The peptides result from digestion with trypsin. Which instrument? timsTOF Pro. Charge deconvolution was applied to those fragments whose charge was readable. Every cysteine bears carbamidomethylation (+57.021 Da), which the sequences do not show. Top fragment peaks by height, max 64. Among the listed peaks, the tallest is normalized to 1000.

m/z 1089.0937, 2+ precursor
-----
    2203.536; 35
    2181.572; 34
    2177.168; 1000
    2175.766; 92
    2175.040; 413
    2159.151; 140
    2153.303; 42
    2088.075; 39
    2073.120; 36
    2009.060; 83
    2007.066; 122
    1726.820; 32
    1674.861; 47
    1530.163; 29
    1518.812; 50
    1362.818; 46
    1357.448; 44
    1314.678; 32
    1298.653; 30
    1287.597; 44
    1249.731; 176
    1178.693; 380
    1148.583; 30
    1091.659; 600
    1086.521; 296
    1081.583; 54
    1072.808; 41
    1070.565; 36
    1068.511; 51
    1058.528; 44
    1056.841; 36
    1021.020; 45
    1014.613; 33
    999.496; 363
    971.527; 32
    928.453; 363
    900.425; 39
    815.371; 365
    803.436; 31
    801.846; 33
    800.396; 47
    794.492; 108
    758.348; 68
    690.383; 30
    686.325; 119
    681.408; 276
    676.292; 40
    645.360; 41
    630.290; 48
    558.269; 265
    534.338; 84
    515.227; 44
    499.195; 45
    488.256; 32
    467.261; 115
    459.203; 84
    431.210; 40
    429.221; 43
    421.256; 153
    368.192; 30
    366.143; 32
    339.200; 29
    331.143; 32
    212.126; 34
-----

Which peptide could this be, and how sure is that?
AVQCVQELASPSLLFIFVR, probability 99%

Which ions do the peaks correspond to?
* 421.26 = y(3)
* 459.20 = b(4)
* 534.34 = y(4)
* 558.27 = b(5)
* 681.41 = y(5)
* 686.33 = b(6)
* 794.49 = y(6)
* 815.37 = b(7)
* 928.45 = b(8)
* 999.50 = b(9)
* 1058.53 = a(10)
* 1068.51 = b(10)-H2O
* 1086.52 = b(10)
* 1091.66 = y(9)
* 1178.69 = y(10)
* 1249.73 = y(11)
* 1362.82 = y(12)
* 2007.07 = y(17)
* 2177.17 = precursor

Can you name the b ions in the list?
b4, b5, b6, b7, b8, b9 and b10.

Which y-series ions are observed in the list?
y3, y4, y5, y6, y9, y10, y11, y12 and y17.

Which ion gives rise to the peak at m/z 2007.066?
That's y(17) at m/z 2007.066, in other words the last 17 residues (QCVQELASPSLLFIFVR), charge 1+.